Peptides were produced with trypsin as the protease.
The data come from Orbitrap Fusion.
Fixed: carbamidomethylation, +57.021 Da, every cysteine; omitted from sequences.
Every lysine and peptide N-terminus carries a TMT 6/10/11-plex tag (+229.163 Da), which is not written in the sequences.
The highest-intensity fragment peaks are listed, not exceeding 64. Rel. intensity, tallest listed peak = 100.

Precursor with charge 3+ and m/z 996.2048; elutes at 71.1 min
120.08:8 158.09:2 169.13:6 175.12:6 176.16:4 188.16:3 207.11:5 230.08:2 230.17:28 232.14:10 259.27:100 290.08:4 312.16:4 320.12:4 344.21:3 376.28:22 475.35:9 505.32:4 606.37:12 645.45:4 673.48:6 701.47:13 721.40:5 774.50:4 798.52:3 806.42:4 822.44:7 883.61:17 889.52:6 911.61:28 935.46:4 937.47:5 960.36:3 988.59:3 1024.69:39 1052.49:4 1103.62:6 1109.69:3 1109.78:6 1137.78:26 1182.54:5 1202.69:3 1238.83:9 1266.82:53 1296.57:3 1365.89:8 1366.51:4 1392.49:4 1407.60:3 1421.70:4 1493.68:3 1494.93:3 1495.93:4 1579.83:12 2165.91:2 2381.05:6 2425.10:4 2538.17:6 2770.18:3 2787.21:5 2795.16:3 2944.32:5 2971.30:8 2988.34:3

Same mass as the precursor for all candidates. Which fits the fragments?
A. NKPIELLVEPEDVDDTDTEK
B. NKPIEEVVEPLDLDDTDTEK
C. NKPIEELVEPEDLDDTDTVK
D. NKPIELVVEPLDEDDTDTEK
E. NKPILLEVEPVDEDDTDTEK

Candidate E: NKPILLEVEPVDEDDTDTEK. b and y ion matches: 14 for A, 11 for B, 6 for C, 12 for D and 17 for E.

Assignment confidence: high, 99%
Peak assignments: 230.17 is cleaved tag; 312.16 is int. PVD; 344.21 is b1; 376.28 is y1; 505.32 is y2; 606.37 is y3; 673.48 is a2; 701.47 is b2; 721.40 is y4; 798.52 is b3; 822.44 is y5; 883.61 is a4; 911.61 is b4; 937.47 is y6; 1024.69 is b5; 1052.49 is y7; 1109.78 is a6; 1137.78 is b6; 1238.83 is a7; 1266.82 is b7; 1296.57 is y9; 1365.89 is b8; 1494.93 is b9; 1495.93 is b9 iso1